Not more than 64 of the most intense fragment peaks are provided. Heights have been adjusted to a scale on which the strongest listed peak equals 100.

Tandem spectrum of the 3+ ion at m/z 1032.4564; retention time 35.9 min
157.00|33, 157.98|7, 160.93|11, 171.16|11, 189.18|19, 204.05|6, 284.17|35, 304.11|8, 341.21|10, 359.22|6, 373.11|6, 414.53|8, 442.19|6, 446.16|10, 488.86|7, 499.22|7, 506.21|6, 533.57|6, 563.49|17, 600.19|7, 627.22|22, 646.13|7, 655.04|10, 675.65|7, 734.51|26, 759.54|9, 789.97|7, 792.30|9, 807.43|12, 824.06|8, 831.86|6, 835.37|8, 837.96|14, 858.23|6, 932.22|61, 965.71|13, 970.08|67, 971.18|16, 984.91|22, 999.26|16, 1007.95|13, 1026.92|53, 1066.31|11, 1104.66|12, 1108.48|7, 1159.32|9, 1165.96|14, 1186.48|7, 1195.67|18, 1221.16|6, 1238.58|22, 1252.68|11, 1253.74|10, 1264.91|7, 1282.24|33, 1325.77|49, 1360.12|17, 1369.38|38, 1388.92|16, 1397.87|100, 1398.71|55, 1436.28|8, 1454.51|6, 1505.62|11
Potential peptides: {"TSIGSSSSEEYKQEDSQGSGEDEDFIRK": "99%"}
PTMs: none
Mass error: -0.4 ppm
Share of listed intensity explained: 65%
Bonds covered: 15 of 27
Measured neutral mass: 3094.347 Da
Labelled peaks:
171.16 → b_2-H2O
189.18 → b_2
284.17 → b_3-H2O
341.21 → b_4-H2O
359.22 → b_4
446.16 → b_5
533.57 → b_6
563.49 → y_4
627.22 → y_11++
734.51 → y_13++
792.30 → y_14++
807.43 → y_6
932.22 → y_25+++
965.71 → b_10
970.08 → y_26+++
984.91 → y_17++
999.26 → y_27+++
1026.92 → precursor-H2O+++
1066.31 → y_18++
1108.48 → y_9
1195.67 → y_10
1238.58 → y_21++ or b_12-H2O
1252.68 → y_11
1253.74 → y_11 13C
1282.24 → y_22++
1325.77 → y_23++
1369.38 → y_24++
1397.87 → y_25++
1454.51 → y_26++

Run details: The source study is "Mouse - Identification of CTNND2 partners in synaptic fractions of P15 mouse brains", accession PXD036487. Material from Mus musculus was analysed. Cleaved with trypsin. Fragmentation was carried out by HCD, with Orbitrap Fusion as the instrument. Fragment m/z values are accurate only to about 0.5.